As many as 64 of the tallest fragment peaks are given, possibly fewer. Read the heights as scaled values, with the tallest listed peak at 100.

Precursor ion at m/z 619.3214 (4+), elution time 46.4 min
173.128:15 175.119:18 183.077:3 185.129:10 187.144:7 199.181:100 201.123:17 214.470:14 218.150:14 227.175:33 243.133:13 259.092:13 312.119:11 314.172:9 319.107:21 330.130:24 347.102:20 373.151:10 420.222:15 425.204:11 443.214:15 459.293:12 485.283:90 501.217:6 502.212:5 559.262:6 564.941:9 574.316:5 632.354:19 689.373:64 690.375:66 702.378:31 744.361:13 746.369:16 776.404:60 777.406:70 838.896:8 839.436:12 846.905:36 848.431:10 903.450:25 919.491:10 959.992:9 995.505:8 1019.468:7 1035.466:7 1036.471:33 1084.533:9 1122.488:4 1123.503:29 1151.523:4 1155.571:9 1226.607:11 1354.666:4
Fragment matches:
199.181 → a2
201.123 → y2-NH3
218.150 → y2
227.175 → b2
312.119 → EEA-H2O internal
314.172 → y9+++
330.130 → EEA internal
420.222 → y8++
443.214 → LEEA internal
459.293 → y4
564.941 → y17+++
574.316 → y5
702.378 → y7
746.369 → y15++
839.436 → y8
846.905 → y17++
903.450 → y18++
959.992 → y19++
995.505 → y20++
1084.533 → y11
1155.571 → y12
1226.607 → y13
1354.666 → y14
Call: LLEEALISNHQAAGSTHGADLQAK (confidence 99%)
Theoretical neutral mass: 2473.2561 Da
Matched intensity: 39%
Source protein: ATP-dependent DNA helicase Q5 (Recql5, Q8VID5)
Taxon: Mus musculus
Stretches of unproven order: S8-N9, G14-S15, G18-A19, L21-Q22, A23-K24

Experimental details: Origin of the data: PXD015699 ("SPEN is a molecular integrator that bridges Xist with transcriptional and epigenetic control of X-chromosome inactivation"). The sample derives from Mus musculus. The sample: material: nuclear extract; extract: GFP-trap immunoprecipitate. Enzymatic digestion was performed using trypsin. Instrument used: Q Exactive HF-X. Fragmentation used: HCD.